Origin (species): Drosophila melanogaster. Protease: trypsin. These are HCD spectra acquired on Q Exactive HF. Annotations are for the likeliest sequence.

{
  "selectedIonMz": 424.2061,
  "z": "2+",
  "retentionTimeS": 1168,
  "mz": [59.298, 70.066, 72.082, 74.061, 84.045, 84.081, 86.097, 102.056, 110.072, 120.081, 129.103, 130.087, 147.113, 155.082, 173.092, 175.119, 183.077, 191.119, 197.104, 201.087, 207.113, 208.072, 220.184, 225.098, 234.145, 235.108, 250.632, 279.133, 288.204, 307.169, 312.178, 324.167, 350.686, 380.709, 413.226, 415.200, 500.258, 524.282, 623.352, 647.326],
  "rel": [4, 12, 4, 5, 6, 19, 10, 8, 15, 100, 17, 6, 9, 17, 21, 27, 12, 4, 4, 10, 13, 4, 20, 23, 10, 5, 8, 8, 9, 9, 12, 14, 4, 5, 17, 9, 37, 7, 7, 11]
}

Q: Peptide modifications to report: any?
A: None to report.

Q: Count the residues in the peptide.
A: 7 residues.

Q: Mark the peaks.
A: 175.119 = y1 +R, 312.178 = y2 +H, 413.226 = y3 +T, 500.258 = y4 +S, 250.632 = y4++, 647.326 = y5 +F, 324.167 = y5++, 201.087 = b2 +EA, 183.077 = b2-H2O, 102.056 = a1, 173.092 = a2, 415.200 = p-H2O++, 207.113 = internal FS-CO, 235.108 = internal FS, 74.061 = Imm-T, 84.045 = Imm-E-H2O, 110.072 = Imm-H, 120.081 = Imm-F

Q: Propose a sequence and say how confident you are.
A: EAFSTHR
Confidence: 99%

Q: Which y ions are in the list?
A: y1, y2, y3, y4 and y5.

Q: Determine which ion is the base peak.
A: mz=120.081; ion=Imm-F; description=the immonium ion of phenylalanine

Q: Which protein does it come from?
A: Reticulocalbin-3 (scf, Q9W0H8), residues 249 to 255.